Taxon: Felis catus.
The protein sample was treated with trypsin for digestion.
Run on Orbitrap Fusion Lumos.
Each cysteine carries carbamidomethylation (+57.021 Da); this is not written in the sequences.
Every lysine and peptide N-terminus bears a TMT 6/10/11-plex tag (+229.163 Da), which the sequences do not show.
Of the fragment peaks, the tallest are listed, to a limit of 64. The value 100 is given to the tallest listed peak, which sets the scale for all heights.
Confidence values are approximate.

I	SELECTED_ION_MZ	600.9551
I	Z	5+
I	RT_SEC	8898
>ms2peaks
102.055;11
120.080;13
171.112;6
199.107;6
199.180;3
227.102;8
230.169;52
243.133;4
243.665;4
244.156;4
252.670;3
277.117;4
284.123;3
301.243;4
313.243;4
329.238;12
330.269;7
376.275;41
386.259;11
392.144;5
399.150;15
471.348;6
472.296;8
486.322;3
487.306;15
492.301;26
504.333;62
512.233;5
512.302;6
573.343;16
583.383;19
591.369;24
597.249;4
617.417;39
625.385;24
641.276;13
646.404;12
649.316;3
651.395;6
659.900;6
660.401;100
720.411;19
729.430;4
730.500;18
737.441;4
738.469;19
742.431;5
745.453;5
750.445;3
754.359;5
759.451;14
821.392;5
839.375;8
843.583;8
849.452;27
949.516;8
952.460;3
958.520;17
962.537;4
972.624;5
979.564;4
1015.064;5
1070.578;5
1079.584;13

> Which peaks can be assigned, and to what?
m/z 102.055: E immonium
m/z 171.112: int PT-CO
m/z 199.107: int PT
m/z 227.102: int PE
m/z 230.169: intact tag
m/z 243.133: int EL
m/z 244.156: y2-NH3++
m/z 252.670: y2++
m/z 284.123: int PEG
m/z 301.243: a1+
m/z 329.238: b1+
m/z 376.275: y1+
m/z 399.150: int PEGD
m/z 471.348: int LK
m/z 486.322: y2-H2O+
m/z 487.306: y2-NH3+
m/z 492.301: b2+
m/z 504.333: y2+
m/z 512.233: int PEGDL
m/z 591.369: b3+
m/z 597.249: int PTPEGD
m/z 617.417: y3+
m/z 641.276: int PEGDLE
m/z 651.395: b7-H2O++
m/z 660.401: b7++
m/z 720.411: b4+
m/z 729.430: int EELK
m/z 730.500: y4+
m/z 742.431: y11++
m/z 750.445: b9-H2O++
m/z 759.451: b9++
m/z 843.583: y5+
m/z 849.452: b5+
m/z 949.516: b13-H2O++
m/z 958.520: b13++
m/z 962.537: b6+
m/z 972.624: y6+
m/z 1015.064: b14++
m/z 1070.578: b15-H2O++
m/z 1079.584: b15++

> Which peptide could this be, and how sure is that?
VYVEELKPTPEGDLEILLQK [firm, 99%]

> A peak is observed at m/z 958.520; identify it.
At m/z 958.520: b13++, corresponding to the first 13 residues (VYVEELKPTPEGD), charge 2+.

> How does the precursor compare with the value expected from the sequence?
By calculation the m/z is 600.9553, which means an error of -0.4 ppm.

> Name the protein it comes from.
Beta-lactoglobulin (LGB, P02754, Bos taurus), residues 57 to 76.

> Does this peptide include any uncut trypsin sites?
Zero missed sites.